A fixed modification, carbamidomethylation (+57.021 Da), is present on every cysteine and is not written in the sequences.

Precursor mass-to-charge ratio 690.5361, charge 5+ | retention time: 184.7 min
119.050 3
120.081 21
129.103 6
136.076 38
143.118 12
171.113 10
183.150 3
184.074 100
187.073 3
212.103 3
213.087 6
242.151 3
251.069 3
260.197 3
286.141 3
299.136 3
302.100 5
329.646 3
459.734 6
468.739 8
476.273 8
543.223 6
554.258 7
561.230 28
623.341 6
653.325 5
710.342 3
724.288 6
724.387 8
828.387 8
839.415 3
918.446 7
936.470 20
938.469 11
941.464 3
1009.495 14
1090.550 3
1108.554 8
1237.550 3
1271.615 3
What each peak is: 260.197 (y2); 476.273 (y4); 623.341 (y5); 724.387 (y6); 839.415 (y7); 936.470 (y8); 468.739 (y8²⁺); 1237.550 (y11); 554.258 (b7); 653.325 (b8); 710.342 (b9); 938.469 (b11); 1009.495 (b12); 1108.554 (b13); 1271.615 (b14); 129.103 (y1-H2O); 918.446 (y8-H2O); 459.734 (y8-H2O²⁺); 1090.550 (b13-H2O); 143.118 (GL-CO internal); 171.113 (GL internal); 187.073 (DA internal); 212.103 (GGP internal); 213.087 (DP internal); 242.151 (GLA internal); 286.141 (GLD internal); 299.136 (PGGS internal); 302.100 (ADD internal); 561.230 (PGGSFD internal); 120.081 (F immonium); 136.076 (Y immonium)
Possible sequences:
  VN[+0.9840]GGPAGVGLDAVYPGGSFDPLGLADDPDTFSELK 80%
Precursor neutral mass: 3447.644 Da

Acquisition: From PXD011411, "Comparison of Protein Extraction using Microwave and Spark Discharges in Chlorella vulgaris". Sampled organism(s): Chlorella vulgaris. The sample: material: whole cells; treatment: spark discharge; extract: pellet; time: directly processed. Digestion of the proteins employed trypsin. Instrument: Q Exactive, HCD.